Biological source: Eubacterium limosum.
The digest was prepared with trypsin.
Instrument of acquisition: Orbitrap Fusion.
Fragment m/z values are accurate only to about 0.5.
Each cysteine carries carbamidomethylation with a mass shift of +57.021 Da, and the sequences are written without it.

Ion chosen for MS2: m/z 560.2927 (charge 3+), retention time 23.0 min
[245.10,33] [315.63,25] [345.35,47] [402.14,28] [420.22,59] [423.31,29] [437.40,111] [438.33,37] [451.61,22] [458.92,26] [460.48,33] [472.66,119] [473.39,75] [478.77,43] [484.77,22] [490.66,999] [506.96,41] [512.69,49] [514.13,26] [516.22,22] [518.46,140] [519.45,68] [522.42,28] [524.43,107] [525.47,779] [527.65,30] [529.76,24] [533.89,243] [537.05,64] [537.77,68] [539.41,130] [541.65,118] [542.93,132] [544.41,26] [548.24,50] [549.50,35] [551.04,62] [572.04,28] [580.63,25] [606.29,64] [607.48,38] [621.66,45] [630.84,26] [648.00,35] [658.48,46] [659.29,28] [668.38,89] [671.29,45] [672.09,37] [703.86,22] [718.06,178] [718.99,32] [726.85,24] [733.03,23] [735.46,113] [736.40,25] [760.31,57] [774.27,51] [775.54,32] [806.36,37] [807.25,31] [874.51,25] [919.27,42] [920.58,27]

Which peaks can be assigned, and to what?
420.22 y4; 606.29 y6 +SV; 735.46 y7 +E; 806.36 y8 +A; 668.38 y13²⁺; 718.06 y14²⁺ +V; 760.31 b7; 437.40 b8²⁺ +L; 472.66 b9²⁺ +A; 736.40 y7 M+1

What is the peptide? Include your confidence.
* MLVHHAALAESVGTDK	99%

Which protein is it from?
Ribonuclease J (rnj, A0ABT5UKA3), residues 423 to 438; it is shared, with other genes numbering 1.